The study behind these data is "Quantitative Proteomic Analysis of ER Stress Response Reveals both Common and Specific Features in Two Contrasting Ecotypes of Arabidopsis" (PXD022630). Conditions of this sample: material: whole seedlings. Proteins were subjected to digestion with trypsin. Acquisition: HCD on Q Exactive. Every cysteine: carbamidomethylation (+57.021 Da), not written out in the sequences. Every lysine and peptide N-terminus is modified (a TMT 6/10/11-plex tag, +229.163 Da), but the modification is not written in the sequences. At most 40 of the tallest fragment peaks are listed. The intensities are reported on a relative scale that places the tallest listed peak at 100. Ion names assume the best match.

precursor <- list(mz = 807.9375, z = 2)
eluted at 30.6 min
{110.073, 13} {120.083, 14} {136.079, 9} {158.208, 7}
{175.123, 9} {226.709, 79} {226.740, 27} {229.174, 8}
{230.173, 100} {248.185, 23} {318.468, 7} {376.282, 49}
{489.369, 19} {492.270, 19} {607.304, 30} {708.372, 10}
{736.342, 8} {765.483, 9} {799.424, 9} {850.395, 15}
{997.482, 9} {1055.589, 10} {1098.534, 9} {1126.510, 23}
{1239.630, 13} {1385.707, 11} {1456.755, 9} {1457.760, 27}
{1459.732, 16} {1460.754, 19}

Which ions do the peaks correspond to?
376.282 (y1) | 489.369 (y2) | 765.483 (y4) | 492.270 (b2) | 607.304 (b3) | 736.342 (b4) | 850.395 (b5) | 1126.510 (b7) | 799.424 (p-17^2) | 120.083 (immonium F) | 230.173 (tag ion)

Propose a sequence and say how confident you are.
FDDENFELK, confident, 99%

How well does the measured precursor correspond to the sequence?
That is an error of +16.2 ppm, since the calculated m/z is 807.9244.

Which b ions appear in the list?
b2, b3, b4, b5 and b7.